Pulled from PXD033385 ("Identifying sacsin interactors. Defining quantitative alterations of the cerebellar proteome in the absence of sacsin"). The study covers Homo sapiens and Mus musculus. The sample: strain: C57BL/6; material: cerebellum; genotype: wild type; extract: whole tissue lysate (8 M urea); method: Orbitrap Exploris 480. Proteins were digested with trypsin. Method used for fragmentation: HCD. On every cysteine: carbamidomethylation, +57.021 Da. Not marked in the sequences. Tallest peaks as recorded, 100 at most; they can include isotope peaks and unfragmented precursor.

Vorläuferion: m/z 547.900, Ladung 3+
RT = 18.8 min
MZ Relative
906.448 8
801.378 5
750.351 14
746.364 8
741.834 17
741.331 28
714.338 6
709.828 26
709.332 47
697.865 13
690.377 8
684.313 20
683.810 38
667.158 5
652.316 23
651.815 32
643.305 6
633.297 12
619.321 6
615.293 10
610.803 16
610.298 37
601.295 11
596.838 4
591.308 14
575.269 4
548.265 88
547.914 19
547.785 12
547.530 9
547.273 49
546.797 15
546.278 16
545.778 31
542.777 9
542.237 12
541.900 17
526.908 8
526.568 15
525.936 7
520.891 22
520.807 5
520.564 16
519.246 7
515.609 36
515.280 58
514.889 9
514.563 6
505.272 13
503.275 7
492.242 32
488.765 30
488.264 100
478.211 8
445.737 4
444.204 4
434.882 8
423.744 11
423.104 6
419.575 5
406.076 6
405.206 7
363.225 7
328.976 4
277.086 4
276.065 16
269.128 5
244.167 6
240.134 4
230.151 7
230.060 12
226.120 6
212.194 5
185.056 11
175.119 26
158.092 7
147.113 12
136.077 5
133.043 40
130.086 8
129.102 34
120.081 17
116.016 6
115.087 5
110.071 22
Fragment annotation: 175.119 (y1 +R) | 405.206 (y3 +TE) | 492.242 (y4 +S) | 591.308 (y5 +V) | 690.377 (y6 +V) | 423.744 (y7^2 +R) | 488.264 (y8^2 +E) | 545.778 (y9^2 +D) | 610.298 (y10^2 +E) | 683.810 (y11^2 +M[Oxidation]) | 741.331 (y12^2 +D) | 276.065 (b2 +CD) | 423.104 (b3 +M[Oxidation]) | 158.092 (y1-NH3) | 601.295 (y10-H2O^2) | 651.815 (y11-CH4SO^2) | 709.332 (y12-CH4SO^2) | 133.043 (a1) | 526.568 (precursor-CH4SO^3) | 541.900 (precursor-H2O^3) | 277.086 (M[Oxidation]E internal) | 488.765 (y8^2+i) | 542.237 (precursor-H2O^3+i) | 546.278 (y9^2+i) | 610.803 (y10^2+i) | 652.316 (y11-CH4SO^2+i) | 684.313 (y11^2+i) | 709.828 (y12-CH4SO^2+i) | 741.834 (y12^2+i)
Proposed peptides:
#1 CDM[Oxidation]EDERVVSTER [firm, 99%]
Modified residues: oxidation on M3
Calculated mass: 1640.6770 Da
Source protein: Ras-related protein Rab-3C (Rab3c, P62823)
Organism: Mus musculus
Precursor neutral mass: 1640.678 Da
Residues whose order the peaks leave open: T11-E12